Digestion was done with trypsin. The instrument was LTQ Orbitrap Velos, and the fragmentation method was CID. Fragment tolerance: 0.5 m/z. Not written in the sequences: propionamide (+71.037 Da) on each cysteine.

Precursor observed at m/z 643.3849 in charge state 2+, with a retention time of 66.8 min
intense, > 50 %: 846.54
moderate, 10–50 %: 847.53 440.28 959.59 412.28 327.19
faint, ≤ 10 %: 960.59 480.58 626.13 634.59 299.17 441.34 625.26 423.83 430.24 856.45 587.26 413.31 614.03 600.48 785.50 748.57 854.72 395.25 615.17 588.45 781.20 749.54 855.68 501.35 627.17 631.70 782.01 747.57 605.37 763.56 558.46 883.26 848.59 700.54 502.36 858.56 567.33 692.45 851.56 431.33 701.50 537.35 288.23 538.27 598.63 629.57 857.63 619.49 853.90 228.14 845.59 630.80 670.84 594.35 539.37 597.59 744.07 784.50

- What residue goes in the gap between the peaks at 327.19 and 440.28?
  Peak-to-peak difference 113.09; matches leucine or isoleucine (L/I), residue mass 113.08.

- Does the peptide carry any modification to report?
  No modification to report.

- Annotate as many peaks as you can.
  605.37 y5, 846.54 y8 +PGS, 423.83 y8^2+, 959.59 y9 +I, 480.58 y9^2+, 558.46 y11^2+ +GV, 327.19 b4, 440.28 b5 +I, 299.17 a4, 412.28 a5, 441.34 b5 isotope, 847.53 y8 isotope, 960.59 y9 isotope

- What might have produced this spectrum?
  1) GLGVIPGSGLFLR, 99%

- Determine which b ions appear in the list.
  b4 and b5.

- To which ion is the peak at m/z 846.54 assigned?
  That peak, m/z 846.54, is y8: the last 8 residues (PGSGLFLR), charge 1+.